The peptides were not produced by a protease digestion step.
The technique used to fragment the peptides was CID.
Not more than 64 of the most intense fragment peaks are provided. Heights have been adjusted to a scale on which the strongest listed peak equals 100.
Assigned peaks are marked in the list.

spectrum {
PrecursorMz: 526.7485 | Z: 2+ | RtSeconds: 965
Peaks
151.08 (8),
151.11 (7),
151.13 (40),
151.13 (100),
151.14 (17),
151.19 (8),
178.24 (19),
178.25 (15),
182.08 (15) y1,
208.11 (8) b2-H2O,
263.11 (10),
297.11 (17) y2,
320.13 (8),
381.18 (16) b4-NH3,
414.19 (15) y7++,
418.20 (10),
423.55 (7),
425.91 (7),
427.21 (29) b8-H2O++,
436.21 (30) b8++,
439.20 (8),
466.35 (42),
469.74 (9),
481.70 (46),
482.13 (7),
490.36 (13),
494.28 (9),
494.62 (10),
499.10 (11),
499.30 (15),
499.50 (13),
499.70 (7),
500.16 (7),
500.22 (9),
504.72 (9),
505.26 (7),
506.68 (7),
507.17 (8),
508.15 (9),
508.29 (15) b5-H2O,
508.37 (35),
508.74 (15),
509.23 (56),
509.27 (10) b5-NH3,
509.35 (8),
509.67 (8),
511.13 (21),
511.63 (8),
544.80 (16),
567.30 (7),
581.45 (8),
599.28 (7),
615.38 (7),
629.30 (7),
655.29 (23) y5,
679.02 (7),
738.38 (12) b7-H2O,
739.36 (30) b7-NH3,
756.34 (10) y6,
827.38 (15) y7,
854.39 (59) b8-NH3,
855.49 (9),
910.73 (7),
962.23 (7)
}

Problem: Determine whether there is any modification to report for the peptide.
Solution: Modifications to report: none.

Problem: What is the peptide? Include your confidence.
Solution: QPATKTEDY, 99%

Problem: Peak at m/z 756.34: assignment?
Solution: The peak at m/z 756.34 is the ion y6, which here means the last 6 residues (TKTEDY), charge 1+.

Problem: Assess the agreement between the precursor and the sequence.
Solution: By calculation the m/z is 526.7484, which means an error of +0.2 ppm.